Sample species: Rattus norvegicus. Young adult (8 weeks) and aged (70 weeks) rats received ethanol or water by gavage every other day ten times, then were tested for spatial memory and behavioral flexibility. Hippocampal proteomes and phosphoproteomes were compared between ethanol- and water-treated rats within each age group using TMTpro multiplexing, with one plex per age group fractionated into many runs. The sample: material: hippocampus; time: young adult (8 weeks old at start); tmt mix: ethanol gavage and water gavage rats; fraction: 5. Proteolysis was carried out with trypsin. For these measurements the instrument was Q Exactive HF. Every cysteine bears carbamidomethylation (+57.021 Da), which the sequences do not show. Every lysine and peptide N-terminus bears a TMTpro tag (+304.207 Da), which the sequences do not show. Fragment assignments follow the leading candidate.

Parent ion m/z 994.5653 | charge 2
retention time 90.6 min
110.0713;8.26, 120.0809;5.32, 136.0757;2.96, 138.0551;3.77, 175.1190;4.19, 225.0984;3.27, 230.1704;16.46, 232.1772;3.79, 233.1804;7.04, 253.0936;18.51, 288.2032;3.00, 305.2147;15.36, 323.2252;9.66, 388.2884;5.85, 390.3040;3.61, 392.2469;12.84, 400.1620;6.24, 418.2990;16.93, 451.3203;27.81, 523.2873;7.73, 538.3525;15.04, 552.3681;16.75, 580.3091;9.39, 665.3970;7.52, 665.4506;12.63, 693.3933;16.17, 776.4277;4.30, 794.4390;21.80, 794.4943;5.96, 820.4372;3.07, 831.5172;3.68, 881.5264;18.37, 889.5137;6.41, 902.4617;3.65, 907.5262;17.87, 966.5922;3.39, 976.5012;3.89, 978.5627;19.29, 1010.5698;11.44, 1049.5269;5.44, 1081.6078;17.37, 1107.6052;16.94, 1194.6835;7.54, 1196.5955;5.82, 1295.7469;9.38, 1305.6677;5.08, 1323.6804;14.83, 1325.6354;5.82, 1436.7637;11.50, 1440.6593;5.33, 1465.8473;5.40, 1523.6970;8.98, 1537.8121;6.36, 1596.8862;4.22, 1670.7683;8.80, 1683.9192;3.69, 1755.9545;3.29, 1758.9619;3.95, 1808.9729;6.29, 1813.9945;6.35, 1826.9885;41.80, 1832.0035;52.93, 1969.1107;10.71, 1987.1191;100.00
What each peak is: 451.3203 [y1] | 552.3681 [y2] | 665.4506 [y3] | 794.4943 [y4] | 881.5264 [y5] | 1010.5698 [y6] | 1081.6078 [y7] | 1194.6835 [y8] | 1295.7469 [y9] | 1465.8473 [y11] | 1596.8862 [y12] | 392.2469 [b1] | 523.2873 [b2] | 580.3091 [b3] | 693.3933 [b4] | 794.4390 [b5] | 907.5262 [b6] | 978.5627 [b7] | 1107.6052 [b8] | 1323.6804 [b10] | 1436.7637 [b11] | 1537.8121 [b12] | 776.4277 [b5-H2O] | 889.5137 [b6-H2O] | 1305.6677 [b10-H2O] | 665.3970 [a4] | 305.2147 [intact tag]
Candidate peptides: {"SMGLTLAESELTK": 0.99}
Modified residues: only the fixed ones
Elemental formula: C74[13C]14H152N16[15N]4O28S
Monoisotopic mass: 1987.1157 Da
Mass error: +0.2 ppm
Matched intensity: 44%
Protein match: Rho guanine nucleotide exchange factor 12 (Arhgef12, Q5BMA6)
Organism: Rattus norvegicus